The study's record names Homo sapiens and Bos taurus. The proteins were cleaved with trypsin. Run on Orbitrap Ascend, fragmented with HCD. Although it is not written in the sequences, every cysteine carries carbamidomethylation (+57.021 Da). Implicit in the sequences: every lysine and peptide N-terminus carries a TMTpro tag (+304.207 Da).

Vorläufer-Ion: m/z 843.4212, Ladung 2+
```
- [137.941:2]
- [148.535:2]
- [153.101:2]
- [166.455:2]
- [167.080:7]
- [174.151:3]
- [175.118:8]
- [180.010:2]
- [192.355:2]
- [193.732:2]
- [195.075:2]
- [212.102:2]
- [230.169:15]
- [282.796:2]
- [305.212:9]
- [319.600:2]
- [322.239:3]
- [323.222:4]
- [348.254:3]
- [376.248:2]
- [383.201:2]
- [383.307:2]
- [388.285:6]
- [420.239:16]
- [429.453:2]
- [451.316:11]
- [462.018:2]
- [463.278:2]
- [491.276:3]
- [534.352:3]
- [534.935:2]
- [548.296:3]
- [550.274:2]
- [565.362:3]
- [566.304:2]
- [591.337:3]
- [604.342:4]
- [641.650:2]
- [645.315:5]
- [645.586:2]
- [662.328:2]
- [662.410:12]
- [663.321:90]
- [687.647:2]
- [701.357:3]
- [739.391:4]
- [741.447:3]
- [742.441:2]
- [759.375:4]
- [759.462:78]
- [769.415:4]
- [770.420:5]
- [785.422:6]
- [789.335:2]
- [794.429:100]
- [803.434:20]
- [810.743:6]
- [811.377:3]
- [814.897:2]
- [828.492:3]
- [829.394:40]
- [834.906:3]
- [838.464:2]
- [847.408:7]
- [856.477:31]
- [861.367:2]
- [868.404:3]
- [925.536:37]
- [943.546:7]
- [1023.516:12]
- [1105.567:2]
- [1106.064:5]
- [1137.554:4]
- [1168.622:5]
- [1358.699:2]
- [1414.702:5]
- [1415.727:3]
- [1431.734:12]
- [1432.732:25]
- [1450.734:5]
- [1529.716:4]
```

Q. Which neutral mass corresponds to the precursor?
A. 1684.828 Da, which is the difference m/z − 1.00728 multiplied by 2.

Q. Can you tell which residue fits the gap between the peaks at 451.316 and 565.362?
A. The match is asparagine (N): gap 114.046, residue mass 114.043.

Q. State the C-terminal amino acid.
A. Lysine, symbol K.

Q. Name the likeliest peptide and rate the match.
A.
- DAGDPS(ph)PPNK [99%]

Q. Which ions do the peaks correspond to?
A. y(1) (451.316); y(2) (565.362); y(3) (662.410); y(4) (759.462); y(6) (1023.516); b(1) (420.239); b(2) (491.276); b(3) (548.296); b(4) (663.321); y(4)-H2O (741.447); y(4)-NH3 (742.441); y(5)-H3PO4 (828.492); y(6)-H3PO4 (925.536); y(9)-H3PO4 (1168.622); b(4)-H2O (645.315); b(6)-H3PO4 (829.394); b(9)-H3PO4 (1137.554); a(2) (463.278); prec-H3PO4^2 (794.429); prec-NH3^2 (834.906); PN internal (212.102); whole tag (305.212)

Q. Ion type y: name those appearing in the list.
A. y1, y2, y3, y4 and y6.

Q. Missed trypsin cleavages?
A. None were missed.